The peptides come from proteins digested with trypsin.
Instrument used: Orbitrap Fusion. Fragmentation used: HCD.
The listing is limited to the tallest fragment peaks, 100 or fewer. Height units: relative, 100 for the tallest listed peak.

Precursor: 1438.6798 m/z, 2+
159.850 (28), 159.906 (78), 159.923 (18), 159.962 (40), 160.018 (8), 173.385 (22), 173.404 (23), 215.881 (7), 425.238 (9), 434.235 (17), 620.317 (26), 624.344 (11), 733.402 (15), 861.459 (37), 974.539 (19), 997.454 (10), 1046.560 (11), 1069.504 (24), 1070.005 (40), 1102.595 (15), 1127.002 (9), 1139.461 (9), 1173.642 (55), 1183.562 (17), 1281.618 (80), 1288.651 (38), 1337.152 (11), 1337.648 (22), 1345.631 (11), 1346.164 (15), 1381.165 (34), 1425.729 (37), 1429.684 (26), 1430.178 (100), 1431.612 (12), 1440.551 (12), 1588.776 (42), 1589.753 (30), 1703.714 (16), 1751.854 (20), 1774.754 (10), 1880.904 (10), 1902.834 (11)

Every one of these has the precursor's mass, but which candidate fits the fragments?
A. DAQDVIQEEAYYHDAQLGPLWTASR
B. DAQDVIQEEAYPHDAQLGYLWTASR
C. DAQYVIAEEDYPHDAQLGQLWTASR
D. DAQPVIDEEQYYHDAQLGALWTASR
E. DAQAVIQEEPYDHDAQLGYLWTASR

Best fit: D

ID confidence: confident, 99%
Identified fragments:
425.238 int(PVID)
434.235 y4
620.317 y5
624.344 b6
733.402 y6
861.459 y8
974.539 y9
997.454 b9
1069.504 y18++
1070.005 y18++ iso1
1102.595 y10
1127.002 y19++
1173.642 y11
1183.562 y20++
1281.618 y22++
1288.651 y12
1337.152 y23-NH3++
1337.648 y23-NH3++ iso1
1345.631 y23++
1381.165 y24++
1425.729 y13
1429.684 precursor-H2O++
1430.178 precursor-NH3++
1588.776 y14
1703.714 b14
1751.854 y15
1774.754 b15
1902.834 b16